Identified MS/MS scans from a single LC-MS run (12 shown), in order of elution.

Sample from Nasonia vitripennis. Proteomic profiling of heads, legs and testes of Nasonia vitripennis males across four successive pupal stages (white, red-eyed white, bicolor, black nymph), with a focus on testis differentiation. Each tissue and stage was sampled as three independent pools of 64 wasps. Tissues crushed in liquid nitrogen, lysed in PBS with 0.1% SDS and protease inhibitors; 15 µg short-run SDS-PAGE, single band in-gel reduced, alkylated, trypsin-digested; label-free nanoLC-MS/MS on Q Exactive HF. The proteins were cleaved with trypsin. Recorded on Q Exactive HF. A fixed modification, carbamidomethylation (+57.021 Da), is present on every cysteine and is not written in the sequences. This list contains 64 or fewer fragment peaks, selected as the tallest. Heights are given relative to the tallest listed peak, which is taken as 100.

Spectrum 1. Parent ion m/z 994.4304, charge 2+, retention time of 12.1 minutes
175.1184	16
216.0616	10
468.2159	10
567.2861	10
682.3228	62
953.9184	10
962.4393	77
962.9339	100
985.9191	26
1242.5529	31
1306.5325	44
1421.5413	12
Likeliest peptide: KSHDVDGPQHEYM[Oxidation]TGDR (prob. 0.90)
Modifications: oxidation on M13; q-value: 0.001; Protein match: Uncharacterized protein (A0A7M7TCF4)
Interpreted peaks: 175.12 = y1, 468.22 = b4, 567.29 = b5, 682.32 = b6, 985.92 = parent-NH3++, 1306.53 = y11

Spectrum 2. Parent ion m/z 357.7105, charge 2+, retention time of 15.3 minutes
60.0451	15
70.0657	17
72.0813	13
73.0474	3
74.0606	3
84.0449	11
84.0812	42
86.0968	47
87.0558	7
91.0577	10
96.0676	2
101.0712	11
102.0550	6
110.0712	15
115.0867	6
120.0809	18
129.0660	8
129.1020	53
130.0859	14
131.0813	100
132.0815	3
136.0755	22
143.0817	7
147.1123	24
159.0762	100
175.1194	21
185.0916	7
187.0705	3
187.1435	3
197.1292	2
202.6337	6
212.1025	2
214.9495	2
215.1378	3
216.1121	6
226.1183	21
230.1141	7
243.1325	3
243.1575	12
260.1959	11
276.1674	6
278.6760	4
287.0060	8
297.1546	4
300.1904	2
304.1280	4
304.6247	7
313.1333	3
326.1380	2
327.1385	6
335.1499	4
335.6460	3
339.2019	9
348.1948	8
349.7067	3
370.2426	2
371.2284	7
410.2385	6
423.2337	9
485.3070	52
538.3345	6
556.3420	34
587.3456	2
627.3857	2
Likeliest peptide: SAAPQLK (prob. 0.99)
Modifications: none; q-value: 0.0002; Protein match: ATP synthase subunit g (100121208, A0A7M6UFT7)
Interpreted peaks: 60.05 = a1, 70.07 = P immonium, 84.04 = Q-NH3 immonium, 84.08 = K-NH3 immonium, 86.10 = L/I immonium, 101.07 = Q immonium, 115.09 = AA-CO internal, 129.10 = y1-H2O, 130.09 = y1-NH3, 131.08 = a2, 143.08 = AA internal, 147.11 = y1, 159.08 = b2, 212.10 = b3-H2O, 226.12 = PQ internal, 230.11 = b3, 243.16 = y4++, 260.20 = y2, 278.68 = y5++, 297.15 = APQ internal, 339.20 = PQL internal, 370.24 = y3-H2O, 371.23 = y3-NH3, 410.24 = APQL internal, 485.31 = y4, 556.34 = y5, 627.39 = y6

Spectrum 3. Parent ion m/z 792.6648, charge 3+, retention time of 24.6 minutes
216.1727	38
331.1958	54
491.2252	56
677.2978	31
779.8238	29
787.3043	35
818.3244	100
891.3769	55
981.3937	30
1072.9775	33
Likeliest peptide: CAKEDVDYSECKVDADCPSK (prob. 0.90)
Modifications: only the fixed ones; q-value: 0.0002; Protein match: Dumpy (A0A7M7QVF9)
Interpreted peaks: 331.20 = y3, 491.23 = y4, 677.30 = y6, 779.82 = y13++, 818.32 = b7, 891.38 = y8, 981.39 = b8, 1072.98 = y18++

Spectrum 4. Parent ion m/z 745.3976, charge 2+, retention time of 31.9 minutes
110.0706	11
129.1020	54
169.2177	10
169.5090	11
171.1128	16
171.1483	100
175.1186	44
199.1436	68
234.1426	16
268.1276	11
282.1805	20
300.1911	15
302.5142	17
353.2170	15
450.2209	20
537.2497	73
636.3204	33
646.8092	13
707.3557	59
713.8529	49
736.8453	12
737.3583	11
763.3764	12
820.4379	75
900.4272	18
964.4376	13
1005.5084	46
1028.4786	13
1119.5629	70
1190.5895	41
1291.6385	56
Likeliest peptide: VVTANGQLAVSSESK (prob. 0.99)
Modifications: none; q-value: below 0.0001; Protein match: Asparagine synthetase [glutamine-hydrolyzing] (100113652, A0A7M7J4Y6)
Interpreted peaks: 129.10 = y1-H2O, 171.11 = AV internal, 171.15 = a2, 199.14 = b2, 234.14 = y2, 282.18 = b3-H2O, 300.19 = b3, 353.22 = b4-H2O, 450.22 = y4, 537.25 = y5, 636.32 = y6, 707.36 = y7, 820.44 = y8, 1005.51 = y10, 1119.56 = y11, 1190.59 = y12, 1291.64 = y13

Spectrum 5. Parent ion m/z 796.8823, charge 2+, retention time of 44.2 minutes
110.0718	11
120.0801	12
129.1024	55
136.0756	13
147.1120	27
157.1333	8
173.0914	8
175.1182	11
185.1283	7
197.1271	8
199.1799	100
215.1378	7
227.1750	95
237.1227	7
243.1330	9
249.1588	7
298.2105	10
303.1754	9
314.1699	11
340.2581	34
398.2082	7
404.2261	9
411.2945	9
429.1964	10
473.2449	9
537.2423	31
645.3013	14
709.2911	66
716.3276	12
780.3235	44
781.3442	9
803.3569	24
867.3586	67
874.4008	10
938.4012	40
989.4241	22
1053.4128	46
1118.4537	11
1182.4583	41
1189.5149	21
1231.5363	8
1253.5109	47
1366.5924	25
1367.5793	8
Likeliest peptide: LILAEDASAGDSM[Oxidation]AGR (prob. 0.99)
Modifications: oxidation on M13; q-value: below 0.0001
Interpreted peaks: 157.13 = LA-CO internal, 175.12 = y1, 185.13 = LA internal, 199.18 = a2, 227.18 = b2, 298.21 = ILA internal, 303.18 = y3, 314.17 = LAE internal, 340.26 = b3, 411.29 = b4, 429.20 = LAED internal, 473.24 = y5-CH4SO, 537.24 = y5, 709.29 = y7, 716.33 = y8-CH4SO, 780.32 = y8, 803.36 = y9-CH4SO, 867.36 = y9, 874.40 = y10-CH4SO, 938.40 = y10, 989.42 = y11-CH4SO, 1053.41 = y11, 1182.46 = y12, 1253.51 = y13, 1366.59 = y14

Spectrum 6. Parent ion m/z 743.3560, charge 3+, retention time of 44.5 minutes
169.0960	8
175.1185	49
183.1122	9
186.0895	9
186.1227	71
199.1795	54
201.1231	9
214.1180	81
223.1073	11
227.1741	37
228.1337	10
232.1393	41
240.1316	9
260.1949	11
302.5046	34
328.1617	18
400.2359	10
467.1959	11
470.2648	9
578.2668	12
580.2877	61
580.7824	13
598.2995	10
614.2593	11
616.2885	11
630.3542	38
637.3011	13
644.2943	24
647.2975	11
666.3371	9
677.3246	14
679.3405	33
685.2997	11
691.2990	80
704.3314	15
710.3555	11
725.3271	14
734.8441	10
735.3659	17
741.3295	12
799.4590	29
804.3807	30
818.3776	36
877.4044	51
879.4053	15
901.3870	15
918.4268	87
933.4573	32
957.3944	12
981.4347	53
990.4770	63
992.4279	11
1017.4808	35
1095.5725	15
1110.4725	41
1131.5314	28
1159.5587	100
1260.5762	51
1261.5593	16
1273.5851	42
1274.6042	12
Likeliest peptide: RDFTVEELKEYNGTQADGR (prob. 0.90)
Modifications: none; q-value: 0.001; Protein match: Cytochrome b5 heme-binding domain-containing protein (A0A7M7Q521)
Interpreted peaks: 175.12 = y1, 232.14 = y2, 704.33 = y7, 818.38 = y8, 877.40 = b7, 981.43 = y9, 990.48 = b8, 1110.47 = y10
Likely co-fragmented peptide: LIENVNISDENAR (2+), giving 227.17 = b2, 691.30 = y6, 804.38 = y7, 918.43 = y8, 1131.53 = y10, 1260.58 = y11

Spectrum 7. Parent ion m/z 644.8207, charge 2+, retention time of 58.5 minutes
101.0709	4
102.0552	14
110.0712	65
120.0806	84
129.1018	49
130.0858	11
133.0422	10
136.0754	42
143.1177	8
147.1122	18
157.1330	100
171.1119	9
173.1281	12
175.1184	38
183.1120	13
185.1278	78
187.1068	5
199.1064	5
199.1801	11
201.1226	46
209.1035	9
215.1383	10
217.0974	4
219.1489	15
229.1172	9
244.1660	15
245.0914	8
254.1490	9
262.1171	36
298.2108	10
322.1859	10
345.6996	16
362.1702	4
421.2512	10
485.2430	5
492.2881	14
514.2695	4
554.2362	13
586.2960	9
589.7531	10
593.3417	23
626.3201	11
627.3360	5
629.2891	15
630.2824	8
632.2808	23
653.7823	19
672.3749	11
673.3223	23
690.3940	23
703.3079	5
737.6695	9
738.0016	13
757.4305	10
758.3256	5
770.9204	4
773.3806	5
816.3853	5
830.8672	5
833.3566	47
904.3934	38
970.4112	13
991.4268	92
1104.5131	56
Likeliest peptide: AILSACSTYFR (prob. 0.99)
Modifications: only the fixed ones; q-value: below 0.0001; Protein match: Kelch-like protein diablo (A0A7M7Q1C6)
Interpreted peaks: 120.08 = F immonium, 133.04 = C(cam) immonium, 136.08 = Y immonium, 157.13 = a2, 173.13 = LS-CO internal, 175.12 = y1, 183.11 = LS-H2O internal, 185.13 = b2, 201.12 = LS internal, 298.21 = b3, 322.19 = y2, 586.30 = y4, 673.32 = y5, 833.36 = y6, 904.39 = y7, 991.43 = y8, 1104.51 = y9

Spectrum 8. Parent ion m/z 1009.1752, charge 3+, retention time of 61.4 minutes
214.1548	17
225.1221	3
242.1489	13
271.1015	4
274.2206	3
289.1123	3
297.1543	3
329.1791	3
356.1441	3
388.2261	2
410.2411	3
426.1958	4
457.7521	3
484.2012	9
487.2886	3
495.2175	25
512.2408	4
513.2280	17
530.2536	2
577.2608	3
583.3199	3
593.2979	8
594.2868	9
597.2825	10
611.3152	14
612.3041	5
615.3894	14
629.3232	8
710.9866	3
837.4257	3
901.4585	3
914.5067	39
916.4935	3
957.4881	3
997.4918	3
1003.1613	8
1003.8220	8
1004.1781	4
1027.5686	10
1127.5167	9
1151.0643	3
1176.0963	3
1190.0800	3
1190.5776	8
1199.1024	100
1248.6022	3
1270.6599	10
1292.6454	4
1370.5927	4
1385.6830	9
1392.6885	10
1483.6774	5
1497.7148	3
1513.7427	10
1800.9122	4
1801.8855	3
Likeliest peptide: QLSNSVPEEQISSIQDNELPSDKVNVR (prob. 0.90)
Modifications: none; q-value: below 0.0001; Protein match: Uncharacterized protein (A0A7M7GGH7)
Interpreted peaks: 214.15 = a2, 225.12 = b2-NH3, 242.15 = b2, 271.10 = SNS-H2O internal, 289.11 = SNS internal, 329.18 = b3, 356.14 = PEE internal, 388.23 = y3, 426.20 = b4-NH3, 457.75 = y8++, 484.20 = PEEQ internal, 487.29 = y4, 512.24 = b5-H2O, 513.23 = b5-NH3, 530.25 = b5, 597.28 = PEEQI internal, 611.32 = b6-H2O, 612.30 = b6-NH3, 615.39 = y5, 629.32 = b6, 837.43 = b8-H2O, 914.51 = y8, 957.49 = y17++, 1003.16 = parent-H2O+++, 1027.57 = y9, 1190.08 = y21-H2O++, 1190.58 = y21-NH3++, 1199.10 = y21++, 1248.60 = y22++, 1270.66 = y11, 1385.68 = y12, 1392.69 = y25++, 1513.74 = y13, 1800.91 = y16

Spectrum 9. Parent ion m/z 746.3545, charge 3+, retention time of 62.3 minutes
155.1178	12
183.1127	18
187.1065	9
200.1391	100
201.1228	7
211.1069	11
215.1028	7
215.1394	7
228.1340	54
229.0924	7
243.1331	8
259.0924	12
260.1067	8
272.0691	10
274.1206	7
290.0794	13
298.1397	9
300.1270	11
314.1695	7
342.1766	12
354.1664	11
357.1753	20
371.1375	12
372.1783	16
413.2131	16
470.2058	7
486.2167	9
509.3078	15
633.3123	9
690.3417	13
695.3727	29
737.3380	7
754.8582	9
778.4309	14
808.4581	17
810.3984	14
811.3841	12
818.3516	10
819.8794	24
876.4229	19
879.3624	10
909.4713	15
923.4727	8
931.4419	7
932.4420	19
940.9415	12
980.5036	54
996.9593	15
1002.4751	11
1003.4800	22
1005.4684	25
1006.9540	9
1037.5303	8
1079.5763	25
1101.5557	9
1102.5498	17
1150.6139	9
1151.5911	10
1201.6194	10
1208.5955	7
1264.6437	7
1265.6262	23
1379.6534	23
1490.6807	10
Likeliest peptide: NLEELMQNGGNNDLGESFKK (prob. 0.99)
Modifications: none; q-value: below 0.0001; Protein match: Peroxin-19 (100122352, A0A7M7GCY9)
Interpreted peaks: 200.14 = a2, 211.11 = b2-NH3, 215.14 = LE-CO internal, 228.13 = b2, 229.09 = NN internal, 243.13 = LE internal, 259.09 = EE internal, 260.11 = MQ internal, 354.17 = LEE-H2O internal, 357.18 = b3, 372.18 = LEE internal, 486.22 = b4, 509.31 = y4, 633.31 = y12++, 690.34 = y13++, 695.37 = y6, 808.46 = y7, 819.88 = y15++, 876.42 = y16++, 923.47 = y8, 932.44 = y17-NH3++, 940.94 = y17++, 996.96 = y18-NH3++, 1005.47 = y18++, 1037.53 = y9, 1151.59 = y10, 1208.60 = y11, 1265.63 = y12, 1379.65 = y13, 1490.68 = y14-NH3

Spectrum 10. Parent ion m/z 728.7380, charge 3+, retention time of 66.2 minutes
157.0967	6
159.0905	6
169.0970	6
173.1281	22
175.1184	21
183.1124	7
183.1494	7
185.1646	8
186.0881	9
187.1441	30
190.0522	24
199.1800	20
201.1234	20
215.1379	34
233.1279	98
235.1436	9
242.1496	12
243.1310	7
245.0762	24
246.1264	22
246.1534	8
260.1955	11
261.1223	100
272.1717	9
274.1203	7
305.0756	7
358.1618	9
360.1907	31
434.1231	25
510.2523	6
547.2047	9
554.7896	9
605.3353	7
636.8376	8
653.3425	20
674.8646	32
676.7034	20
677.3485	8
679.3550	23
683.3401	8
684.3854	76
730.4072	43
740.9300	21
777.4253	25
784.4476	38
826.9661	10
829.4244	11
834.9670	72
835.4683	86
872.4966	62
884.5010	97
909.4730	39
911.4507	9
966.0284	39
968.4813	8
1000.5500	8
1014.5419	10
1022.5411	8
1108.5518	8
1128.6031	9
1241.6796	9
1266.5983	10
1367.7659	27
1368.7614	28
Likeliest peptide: GVPYVTSLPAQGIDREQIIK (prob. 0.90)
Modifications: none; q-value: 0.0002; Protein match: sphinganine-1-phosphate aldolase (100124107, A0A7M7R414)
Interpreted peaks: 157.10 = b2, 187.14 = y3++, 260.20 = y2, 360.19 = VPY internal, 684.39 = y12++, 740.93 = y13++, 784.45 = y14++, 834.97 = y15++, 835.47 = y15++ M+1, 884.50 = y16++, 966.03 = y17++, 1367.77 = y12, 1368.76 = y12 M+1

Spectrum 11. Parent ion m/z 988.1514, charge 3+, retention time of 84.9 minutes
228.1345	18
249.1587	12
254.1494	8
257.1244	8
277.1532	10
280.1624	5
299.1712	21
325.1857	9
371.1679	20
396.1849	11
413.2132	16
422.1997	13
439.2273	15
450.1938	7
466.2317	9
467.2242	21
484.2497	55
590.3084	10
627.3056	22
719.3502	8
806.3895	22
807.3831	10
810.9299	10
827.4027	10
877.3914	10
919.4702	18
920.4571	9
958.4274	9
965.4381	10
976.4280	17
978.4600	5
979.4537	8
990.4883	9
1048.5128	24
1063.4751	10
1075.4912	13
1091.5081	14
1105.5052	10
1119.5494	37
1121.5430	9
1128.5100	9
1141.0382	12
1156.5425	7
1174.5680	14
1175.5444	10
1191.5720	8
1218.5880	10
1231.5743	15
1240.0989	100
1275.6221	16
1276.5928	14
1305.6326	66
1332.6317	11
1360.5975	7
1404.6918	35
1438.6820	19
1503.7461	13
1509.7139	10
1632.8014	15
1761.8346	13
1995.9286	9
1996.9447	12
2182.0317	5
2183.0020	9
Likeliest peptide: ANINAPTVGESFEEVVWAELSEEEGKK (prob. 0.99)
Modifications: none; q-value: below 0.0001; Protein match: Uncharacterized protein (A0A7M7LJU2)
Interpreted peaks: 228.13 = NI internal, 299.17 = b3, 396.18 = b4-NH3, 413.21 = b4, 466.23 = b5-H2O, 467.22 = b5-NH3, 484.25 = b5, 590.31 = y5, 719.35 = y6, 806.39 = y7, 919.47 = y8, 1048.51 = y9, 1091.51 = y19++, 1119.55 = y10, 1141.04 = y20++, 1191.57 = y21++, 1231.57 = y22-NH3++, 1240.10 = y22++, 1275.62 = y23++, 1305.63 = y11, 1332.63 = y24++, 1404.69 = y12, 1503.75 = y13, 1632.80 = y14, 1761.83 = y15, 1995.93 = y17, 1996.94 = y17 M+1, 2182.03 = y19

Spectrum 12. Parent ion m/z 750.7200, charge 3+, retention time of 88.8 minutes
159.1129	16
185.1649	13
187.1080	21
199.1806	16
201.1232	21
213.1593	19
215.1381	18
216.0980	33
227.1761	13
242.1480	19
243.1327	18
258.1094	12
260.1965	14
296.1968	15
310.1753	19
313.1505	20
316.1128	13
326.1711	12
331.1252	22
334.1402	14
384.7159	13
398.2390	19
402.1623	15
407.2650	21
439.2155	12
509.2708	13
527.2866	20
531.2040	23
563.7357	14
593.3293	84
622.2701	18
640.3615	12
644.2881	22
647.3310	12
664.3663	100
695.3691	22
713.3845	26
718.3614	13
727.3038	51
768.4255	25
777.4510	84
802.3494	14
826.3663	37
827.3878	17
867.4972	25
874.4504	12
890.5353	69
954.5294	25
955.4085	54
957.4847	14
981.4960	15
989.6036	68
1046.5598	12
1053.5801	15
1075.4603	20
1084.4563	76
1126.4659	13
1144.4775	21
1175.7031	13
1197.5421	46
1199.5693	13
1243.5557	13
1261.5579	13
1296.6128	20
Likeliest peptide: SQDAEIGDGTTSVVLLAGEFLK (prob. 0.99)
Modifications: none; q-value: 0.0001; Protein match: T-complex protein 1 subunit eta (A0A7M6UCQ1)
Interpreted peaks: 159.11 = SV-CO internal, 185.16 = VL-CO internal, 187.11 = SV internal, 199.18 = LL-CO internal, 213.16 = VL internal, 215.14 = EI-CO internal, 216.10 = b2, 227.18 = LL internal, 242.15 = LAG internal, 243.13 = EI internal, 258.11 = AGE internal, 260.20 = y2, 316.11 = DAE internal, 331.13 = b3, 334.14 = GEF internal, 402.16 = b4, 407.27 = y3, 531.20 = b5, 593.33 = y5, 644.29 = b6, 664.37 = y6, 777.45 = y7, 890.54 = y8, 989.60 = y9, 1075.46 = b11, 1144.48 = b12-H2O, 1175.70 = y11, 1261.56 = b13